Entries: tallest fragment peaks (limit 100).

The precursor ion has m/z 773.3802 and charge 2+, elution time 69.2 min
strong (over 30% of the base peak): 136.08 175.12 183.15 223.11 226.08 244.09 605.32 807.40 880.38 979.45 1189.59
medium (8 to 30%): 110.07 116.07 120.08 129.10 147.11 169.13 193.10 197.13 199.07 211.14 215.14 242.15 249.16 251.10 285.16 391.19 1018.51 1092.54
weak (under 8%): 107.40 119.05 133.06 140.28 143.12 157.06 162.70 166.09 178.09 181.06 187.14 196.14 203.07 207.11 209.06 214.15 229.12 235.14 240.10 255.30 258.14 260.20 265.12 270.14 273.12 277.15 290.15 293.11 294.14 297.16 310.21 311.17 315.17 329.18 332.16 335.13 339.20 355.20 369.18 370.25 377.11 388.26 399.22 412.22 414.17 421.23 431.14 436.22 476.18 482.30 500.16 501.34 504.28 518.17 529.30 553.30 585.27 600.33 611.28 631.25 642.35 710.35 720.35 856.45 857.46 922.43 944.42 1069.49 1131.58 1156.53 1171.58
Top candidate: ENLPIVC[Carbamidomethyl]DTITDR
Match confidence: 0.99
Calculated monoisotopic mass: 1544.7505 Da; Precursor error: -3.0 ppm; Backbone bonds with an ion: 11 of 12; Taxon: Saccharomyces cerevisiae; Measured neutral mass: 1544.746 Da; Specificity: one end was not made by the enzyme; Residues the ladder does not order: E1-N2
Peaks accounted for: 175.12 [y1], 226.08 [b2-H2O], 244.09 [b2], 273.12 [y2-NH3], 290.15 [y2], 310.21 [int PIV], 329.18 [a3], 377.11 [int C[Carbamidomethyl]DT], 391.19 [y3], 436.22 [b4-H2O], 476.18 [int VC[Carbamidomethyl]DT], 504.28 [y4], 585.27 [int PIVC[Carbamidomethyl]D], 605.32 [y5], 720.35 [y6], 880.38 [y7], 979.45 [y8], 1092.54 [y9], 1171.58 [y10-H2O], 1189.59 [y10]

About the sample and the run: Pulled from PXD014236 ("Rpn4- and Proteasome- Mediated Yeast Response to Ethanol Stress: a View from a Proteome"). The sample was taken from Saccharomyces cerevisiae. The sample: medium: YPD. The protease used was trypsin. Run on Q Exactive HF.